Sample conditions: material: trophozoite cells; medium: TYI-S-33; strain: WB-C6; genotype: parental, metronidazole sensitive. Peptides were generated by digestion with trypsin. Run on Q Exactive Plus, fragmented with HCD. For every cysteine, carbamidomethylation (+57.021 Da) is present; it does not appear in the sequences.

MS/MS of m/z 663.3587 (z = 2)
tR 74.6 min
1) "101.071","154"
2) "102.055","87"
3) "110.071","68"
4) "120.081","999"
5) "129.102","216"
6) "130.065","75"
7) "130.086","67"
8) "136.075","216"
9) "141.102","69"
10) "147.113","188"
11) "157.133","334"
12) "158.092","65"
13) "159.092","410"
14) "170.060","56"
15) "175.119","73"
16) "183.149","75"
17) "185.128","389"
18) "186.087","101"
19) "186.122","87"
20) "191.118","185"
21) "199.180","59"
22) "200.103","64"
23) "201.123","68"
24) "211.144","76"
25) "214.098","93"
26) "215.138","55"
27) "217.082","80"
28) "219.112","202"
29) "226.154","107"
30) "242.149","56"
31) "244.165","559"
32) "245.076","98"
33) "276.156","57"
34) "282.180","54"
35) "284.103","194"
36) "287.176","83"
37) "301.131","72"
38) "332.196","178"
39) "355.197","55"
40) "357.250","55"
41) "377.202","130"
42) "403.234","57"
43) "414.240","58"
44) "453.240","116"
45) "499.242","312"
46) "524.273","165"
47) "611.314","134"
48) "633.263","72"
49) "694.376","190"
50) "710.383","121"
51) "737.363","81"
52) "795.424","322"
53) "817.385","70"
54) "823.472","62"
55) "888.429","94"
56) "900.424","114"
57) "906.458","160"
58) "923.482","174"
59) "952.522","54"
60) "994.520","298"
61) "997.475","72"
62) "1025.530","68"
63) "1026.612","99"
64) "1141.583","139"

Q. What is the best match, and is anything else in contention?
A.
1. LAFAQTGIFTEK - firm

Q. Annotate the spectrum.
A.
mz,ion
120.081,F immonium
185.128,b2
157.133,a2
795.424,y7
994.520,y9
129.102,y1-H2O
219.112,int. AF
694.376,y6
147.113,y1
191.118,int. AF-CO
332.196,b3
923.482,y8
524.273,y4
906.458,y8-NH3
101.071,Q immonium
1141.583,y10
377.202,y3
453.240,y8-H2O++
102.055,E immonium
130.086,y1-NH3
200.103,int. AQ
276.156,y2
403.234,b4

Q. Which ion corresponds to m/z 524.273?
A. For m/z 524.273, the assignment is y4: the last 4 residues (FTEK), charge 1+.

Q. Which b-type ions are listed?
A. b2, b3 and b4.

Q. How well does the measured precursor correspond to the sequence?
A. theoretical_mz=663.3586; error=+0.1 ppm.